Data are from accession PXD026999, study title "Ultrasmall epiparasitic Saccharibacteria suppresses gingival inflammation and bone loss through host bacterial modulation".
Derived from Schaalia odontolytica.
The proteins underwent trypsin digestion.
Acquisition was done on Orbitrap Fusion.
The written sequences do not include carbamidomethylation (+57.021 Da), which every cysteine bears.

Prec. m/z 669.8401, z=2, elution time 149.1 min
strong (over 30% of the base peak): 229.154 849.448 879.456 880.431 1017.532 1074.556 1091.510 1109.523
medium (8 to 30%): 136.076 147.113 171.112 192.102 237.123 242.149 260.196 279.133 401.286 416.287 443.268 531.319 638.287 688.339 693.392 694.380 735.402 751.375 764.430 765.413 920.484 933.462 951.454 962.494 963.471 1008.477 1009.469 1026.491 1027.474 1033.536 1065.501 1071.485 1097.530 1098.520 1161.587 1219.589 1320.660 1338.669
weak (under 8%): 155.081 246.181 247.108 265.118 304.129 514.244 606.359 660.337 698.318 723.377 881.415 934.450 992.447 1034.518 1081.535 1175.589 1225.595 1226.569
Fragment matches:
y1+	147.113
y2+	260.196
y4+	416.287
y6+	693.392
y7+	764.430
y8+	879.456
y9+	1026.491
y10+	1097.530
y12+	1225.595
b2+	171.112
b3+	242.149
y9-CH4SO+	962.494
y9-H2O+	1008.477
y9-NH3+	1009.469
y10-CH4SO+	1033.536
y12-CH4SO+	1161.587
p+	1338.669
imm. Y	136.076
Best candidate: LGAAM(+15.99)DAYNGVLK (confident)
Calculated mass: 1337.6649 Da | Matched intensity: 22% | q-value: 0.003